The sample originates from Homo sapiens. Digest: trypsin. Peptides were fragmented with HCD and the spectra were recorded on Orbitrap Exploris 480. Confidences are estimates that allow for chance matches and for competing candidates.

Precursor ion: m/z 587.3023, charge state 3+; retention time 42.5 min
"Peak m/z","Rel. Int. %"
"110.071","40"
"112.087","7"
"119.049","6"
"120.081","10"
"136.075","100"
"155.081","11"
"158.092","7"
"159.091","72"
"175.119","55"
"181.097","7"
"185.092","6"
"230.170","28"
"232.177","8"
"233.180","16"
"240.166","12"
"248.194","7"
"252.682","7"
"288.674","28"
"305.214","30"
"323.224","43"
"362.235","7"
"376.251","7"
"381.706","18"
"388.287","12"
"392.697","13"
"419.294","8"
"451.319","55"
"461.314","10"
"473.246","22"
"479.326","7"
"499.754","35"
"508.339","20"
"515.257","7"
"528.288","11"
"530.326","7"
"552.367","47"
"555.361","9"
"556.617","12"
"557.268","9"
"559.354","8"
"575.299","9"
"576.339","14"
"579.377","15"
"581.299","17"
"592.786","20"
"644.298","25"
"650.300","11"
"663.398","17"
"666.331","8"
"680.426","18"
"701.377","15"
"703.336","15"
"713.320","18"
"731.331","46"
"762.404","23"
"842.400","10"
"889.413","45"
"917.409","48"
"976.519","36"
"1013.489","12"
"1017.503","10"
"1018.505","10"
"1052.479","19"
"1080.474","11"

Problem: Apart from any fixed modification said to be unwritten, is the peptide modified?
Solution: Yes, it is modified: a TMTpro tag on K12.

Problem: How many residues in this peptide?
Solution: Residue count: 12.

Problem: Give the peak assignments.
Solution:
136.075	immonium Y
159.091	immonium W
451.319	y1
917.409	b8
552.367	y2
731.331	b7
889.413	a8
305.214	intact tag
644.298	b6
1052.479	a9
680.426	y3
713.320	b7-H2O
581.299	prec-H2O^3
663.398	y3-NH3
703.336	a7
1080.474	b9
112.087	immonium R-NH3
158.092	b3^2
515.257	b5

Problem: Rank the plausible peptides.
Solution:
1. SRAEAESWYQTK[TMTpro] 0.99

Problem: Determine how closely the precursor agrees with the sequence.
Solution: Theoretical m/z = 587.3027, thus error = -0.6 ppm.

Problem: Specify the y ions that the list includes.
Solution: y1, y2 and y3.

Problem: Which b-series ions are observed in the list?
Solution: b3, b5, b6, b7, b8 and b9.

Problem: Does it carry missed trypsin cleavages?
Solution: Yes: after R2 (1 in all).